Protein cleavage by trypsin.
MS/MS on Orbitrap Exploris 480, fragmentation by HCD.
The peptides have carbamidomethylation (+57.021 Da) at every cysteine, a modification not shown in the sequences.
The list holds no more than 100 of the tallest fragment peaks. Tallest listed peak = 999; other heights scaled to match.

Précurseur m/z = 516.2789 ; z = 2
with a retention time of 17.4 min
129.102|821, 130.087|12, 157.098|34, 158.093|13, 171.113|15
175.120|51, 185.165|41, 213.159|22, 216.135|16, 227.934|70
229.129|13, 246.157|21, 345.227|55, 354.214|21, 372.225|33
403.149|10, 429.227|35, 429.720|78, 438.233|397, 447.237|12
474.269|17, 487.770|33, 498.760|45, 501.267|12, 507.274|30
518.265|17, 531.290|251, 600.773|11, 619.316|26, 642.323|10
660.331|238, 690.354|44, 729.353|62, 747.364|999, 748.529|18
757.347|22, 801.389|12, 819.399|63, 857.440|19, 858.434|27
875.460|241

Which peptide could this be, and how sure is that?
GVKSEGEVAR
ID confidence: 99%

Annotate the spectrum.
a2 (129.10) | b2 (157.10) | y1-NH3 (158.09) | int. VA (171.11) | y1 (175.12) | int. KS (216.14) | y2-NH3 (229.13) | y2 (246.16) | y3 (345.23) | b4-H2O (354.21) | b4 (372.23) | int. SEGE (403.15) | b9²⁺ (429.23) | y8-NH3²⁺ (429.72) | y8²⁺ (438.23) | y4 (474.27) | y9²⁺ (487.77) | b5 (501.27) | precursor-H2O²⁺ (507.27) | y5 (531.29) | y6-H2O (642.32) | y6 (660.33) | y7-H2O (729.35) | y7 (747.36) | b9 (857.44) | y8-NH3 (858.43) | y8 (875.46)

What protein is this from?
Rab GDP dissociation inhibitor alpha (Gdi1, P50396, Mus musculus), residues 267 to 276 (shared; other genes: 2).

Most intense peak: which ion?
m/z 747.364 = y7; the last 7 residues (SEGEVAR), charge 1+.

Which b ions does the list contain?
b2, b4, b5 and b9.

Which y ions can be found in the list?
y1, y2, y3, y4, y5, y6, y7, y8 and y9.